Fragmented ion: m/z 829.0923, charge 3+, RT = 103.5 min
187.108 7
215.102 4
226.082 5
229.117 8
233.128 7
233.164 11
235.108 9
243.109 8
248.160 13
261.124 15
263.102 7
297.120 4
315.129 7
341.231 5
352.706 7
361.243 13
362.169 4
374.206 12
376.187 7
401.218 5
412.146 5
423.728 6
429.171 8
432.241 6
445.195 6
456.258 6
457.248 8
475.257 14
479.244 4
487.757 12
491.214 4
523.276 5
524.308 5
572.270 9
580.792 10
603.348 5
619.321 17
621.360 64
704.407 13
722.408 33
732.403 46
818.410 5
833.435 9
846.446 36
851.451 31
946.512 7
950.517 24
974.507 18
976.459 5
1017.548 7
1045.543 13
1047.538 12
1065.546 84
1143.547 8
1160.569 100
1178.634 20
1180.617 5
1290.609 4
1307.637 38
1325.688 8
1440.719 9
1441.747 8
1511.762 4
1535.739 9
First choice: AIRDYLNQADFIDVETPYLTK (99%)
Chemical formula: C113H173N27O36
Calculated monoisotopic mass: 2484.2537 Da
Precursor error: +0.6 ppm
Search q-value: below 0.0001
Taxon: Streptococcus mutans
Stretches of unproven order: A1-R3, T20-K21
Fragment matches: 187.108: internal DV-CO; 215.102: internal DV; 229.117: internal ID; 233.128: internal PY-CO; 235.108: internal DF-CO; 243.109: internal NQ; 248.160: y2; 261.124: internal PY; 263.102: internal DF; 315.129: internal QAD; 341.231: b3; 352.706: y6-H2O++; 361.243: y3; 362.169: internal TPY; 374.206: internal PYL; 376.187: internal DFI; 423.728: b7++; 429.171: internal NQAD; 445.195: internal DVET; 456.258: b4; 475.257: internal FIDV; 479.244: b8-NH3++; 487.757: b8++; 491.214: internal DFID; 523.276: b9++; 524.308: y4; 572.270: b10-NH3++; 580.792: b10++; 603.348: y5-H2O; 619.321: b5; 621.360: y5; 704.407: a6; 722.408: y6; 732.403: b6; 833.435: y7-H2O; 846.446: b7; 851.451: y7; 946.512: a8; 950.517: y8; 974.507: b8; 1017.548: a9; 1045.543: b9; 1047.538: y9-H2O; 1065.546: y9; 1143.547: b10-NH3; 1160.569: b10; 1178.634: y10; 1290.609: b11-NH3; 1307.637: b11; 1325.688: y11; 1440.719: y12; 1511.762: y13; 1535.739: b13

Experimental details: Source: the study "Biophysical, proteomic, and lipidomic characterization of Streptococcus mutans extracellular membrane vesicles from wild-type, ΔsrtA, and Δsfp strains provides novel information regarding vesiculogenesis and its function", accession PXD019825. The sample analysed here came from Streptococcus mutans serotype C. Recorded for this sample: material: cytoplasmic membrane; medium: Terleckyj defined medium; genotype: sfp deletion. Proteolysis: trypsin. Acquisition instrument: Q Exactive HF.